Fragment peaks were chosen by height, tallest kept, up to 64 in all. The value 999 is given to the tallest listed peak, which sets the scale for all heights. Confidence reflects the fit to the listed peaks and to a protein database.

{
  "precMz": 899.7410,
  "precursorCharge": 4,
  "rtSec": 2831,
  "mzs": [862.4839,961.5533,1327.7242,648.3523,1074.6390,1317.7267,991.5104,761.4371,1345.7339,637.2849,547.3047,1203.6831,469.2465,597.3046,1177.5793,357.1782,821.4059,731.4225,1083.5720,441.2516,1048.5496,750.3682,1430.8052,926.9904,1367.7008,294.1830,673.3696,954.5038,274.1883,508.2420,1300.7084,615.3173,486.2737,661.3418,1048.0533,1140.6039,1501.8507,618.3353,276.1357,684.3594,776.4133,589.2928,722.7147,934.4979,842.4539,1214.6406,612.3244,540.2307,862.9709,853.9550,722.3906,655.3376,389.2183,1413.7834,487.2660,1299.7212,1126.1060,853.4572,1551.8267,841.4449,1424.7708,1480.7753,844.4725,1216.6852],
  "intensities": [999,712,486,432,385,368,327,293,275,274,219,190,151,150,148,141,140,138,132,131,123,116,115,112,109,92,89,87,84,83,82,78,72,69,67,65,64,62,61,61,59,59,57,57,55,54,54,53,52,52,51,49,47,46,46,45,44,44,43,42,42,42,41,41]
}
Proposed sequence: EPLFQPQVH(cam)VLPPPSEELALNELVTLTC(cam)LVR (favoured)
Neutral mass: 3594.935 Da
Fragment annotation: 274.1883: y2, 547.3047: y4, 648.3523: y5, 761.4371: y6, 862.4839: y7, 961.5533: y8, 1074.6390: y9, 1203.6831: y10, 1317.7267: y11, 1430.8052: y12, 1501.8507: y13, 1126.1060: y20^2+, 615.3173: b5, 1345.7339: b11, 673.3696: b11^2+, 926.9904: b16^2+, 991.5104: b17^2+, 1048.0533: b18^2+, 1083.5720: b19^2+, 844.4725: y7-H2O, 1299.7212: y11-H2O, 1300.7084: y11-NH3, 1413.7834: y12-NH3, 469.2465: b4-H2O, 597.3046: b5-H2O, 1214.6406: b10-H2O, 1327.7242: b11-H2O, 1424.7708: b12-H2O, 853.4572: b15-H2O^2+, 853.9550: b15-NH3^2+, 276.1357: int(FQ), 357.1782: int(LNE), 389.2183: int(LFQ), 486.2737: int(PLFQ), 508.2420: int(PPPSE), 540.2307: int(PPSEE), 618.3353: int(PQVH(cam)V), 637.2849: int(PPPSEE), 731.4225: int(PQVH(cam)VL), 1048.5496: b18^2+ isotope

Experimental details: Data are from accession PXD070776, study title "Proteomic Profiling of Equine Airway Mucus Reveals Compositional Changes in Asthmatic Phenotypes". The sample material stems from Equus caballus. The study asks how the protein composition of airway mucus changes in equine asthma. Mucus was isolated from bronchoalveolar lavage fluid of healthy horses and of horses with mild to moderate or severe asthma, mostly in technical triplicate, and quantified by label-free proteomics. Sample conditions: material: airway mucus from bronchoalveolar lavage fluid; extract: Alcian Blue precipitated mucus pellet, FASP tryptic digest. The proteins were cleaved with trypsin. Mass spectrometer Q Exactive HF, fragmentation HCD.